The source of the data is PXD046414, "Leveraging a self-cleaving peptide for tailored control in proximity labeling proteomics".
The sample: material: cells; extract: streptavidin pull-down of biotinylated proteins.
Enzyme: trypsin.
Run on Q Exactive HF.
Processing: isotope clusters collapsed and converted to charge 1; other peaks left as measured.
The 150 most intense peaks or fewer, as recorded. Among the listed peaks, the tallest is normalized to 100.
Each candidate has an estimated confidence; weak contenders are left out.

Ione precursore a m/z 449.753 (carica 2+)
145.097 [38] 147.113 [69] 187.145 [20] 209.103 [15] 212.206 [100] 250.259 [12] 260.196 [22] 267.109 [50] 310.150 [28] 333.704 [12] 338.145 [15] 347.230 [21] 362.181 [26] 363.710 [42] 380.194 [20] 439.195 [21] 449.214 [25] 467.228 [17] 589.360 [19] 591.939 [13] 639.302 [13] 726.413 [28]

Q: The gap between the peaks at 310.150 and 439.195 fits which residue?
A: Here the gap is 129.045, a match for glutamate (E) with its residue mass of 129.043.

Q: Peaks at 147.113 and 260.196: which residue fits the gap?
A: Measured gap 113.083 versus residue mass 113.084: a match to leucine or isoleucine (L/I).

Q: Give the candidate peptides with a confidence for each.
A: TAHEISLK, very high, 99%

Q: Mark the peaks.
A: [(145.097, "a2"), (147.113, "y1"), (209.103, "int(AH)"), (260.196, "y2"), (267.109, "int(HE)"), (310.150, "b3"), (338.145, "int(AHE)"), (347.230, "y3"), (362.181, "int(HEI-H2O)"), (363.710, "y6 2+"), (380.194, "int(HEI)"), (439.195, "b4"), (467.228, "int(HEIS)"), (589.360, "y5"), (639.302, "b6"), (726.413, "y6")]

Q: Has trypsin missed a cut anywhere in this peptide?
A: Missed sites: 0.

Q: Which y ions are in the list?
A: y1, y2, y3, y5 and y6.

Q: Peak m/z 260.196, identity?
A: The peak at m/z 260.196 comes from y2, that is, the last 2 residues (LK), charge 1+.